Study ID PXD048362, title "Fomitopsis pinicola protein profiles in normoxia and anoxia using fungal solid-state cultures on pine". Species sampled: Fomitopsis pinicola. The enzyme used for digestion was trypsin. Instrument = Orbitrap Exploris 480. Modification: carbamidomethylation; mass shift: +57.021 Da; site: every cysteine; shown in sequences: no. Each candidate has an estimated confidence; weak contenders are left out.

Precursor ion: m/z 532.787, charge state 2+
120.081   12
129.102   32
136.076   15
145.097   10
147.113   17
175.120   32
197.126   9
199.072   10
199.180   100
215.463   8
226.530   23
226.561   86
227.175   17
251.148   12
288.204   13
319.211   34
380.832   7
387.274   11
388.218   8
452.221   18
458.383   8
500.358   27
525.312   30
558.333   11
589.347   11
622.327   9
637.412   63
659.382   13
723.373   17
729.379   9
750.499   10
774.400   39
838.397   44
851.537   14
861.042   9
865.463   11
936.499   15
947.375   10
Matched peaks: 129.10 = y1-H2O | 147.11 = y1 | 199.18 = a2 | 227.18 = b2 | 388.22 = y4-CH4SO | 452.22 = y4 | 622.33 = y6 | 723.37 = y7 | 774.40 = y8-CH4SO | 838.40 = y8
Possible sequences:
* LIDTGIGM[Oxidation]TK (50%)
* IIDTGIGM[Oxidation]TK (50%)
The I/L forms fit the peaks equally well.